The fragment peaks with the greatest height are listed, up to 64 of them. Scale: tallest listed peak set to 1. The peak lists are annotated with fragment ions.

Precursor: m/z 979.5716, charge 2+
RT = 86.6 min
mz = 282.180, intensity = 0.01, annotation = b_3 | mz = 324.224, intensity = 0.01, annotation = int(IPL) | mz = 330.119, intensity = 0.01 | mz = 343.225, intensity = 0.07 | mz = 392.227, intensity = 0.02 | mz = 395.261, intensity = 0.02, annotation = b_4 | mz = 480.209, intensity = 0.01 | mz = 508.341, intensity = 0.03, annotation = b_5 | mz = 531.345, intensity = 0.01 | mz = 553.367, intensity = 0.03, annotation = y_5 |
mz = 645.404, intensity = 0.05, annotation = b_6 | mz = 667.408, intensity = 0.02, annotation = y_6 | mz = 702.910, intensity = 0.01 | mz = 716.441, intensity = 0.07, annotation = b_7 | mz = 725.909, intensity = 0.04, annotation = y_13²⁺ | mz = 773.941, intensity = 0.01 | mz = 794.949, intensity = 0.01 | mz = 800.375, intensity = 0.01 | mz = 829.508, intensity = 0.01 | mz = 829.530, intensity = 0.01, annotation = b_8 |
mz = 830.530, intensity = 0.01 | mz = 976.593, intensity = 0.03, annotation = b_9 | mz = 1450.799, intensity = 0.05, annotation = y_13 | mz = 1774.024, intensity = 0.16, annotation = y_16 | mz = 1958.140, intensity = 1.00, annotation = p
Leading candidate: AIPLIHALFSEVNPIPVK [0.99]
Mods: none
Molecular formula: C94H152N22O23
Calculated mass: 1957.1401 Da
Precursor mass error: -5.8 ppm
Share of listed intensity explained: 89%
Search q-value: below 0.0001
Precursor neutral mass: 1957.129 Da

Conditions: Digestion: trypsin.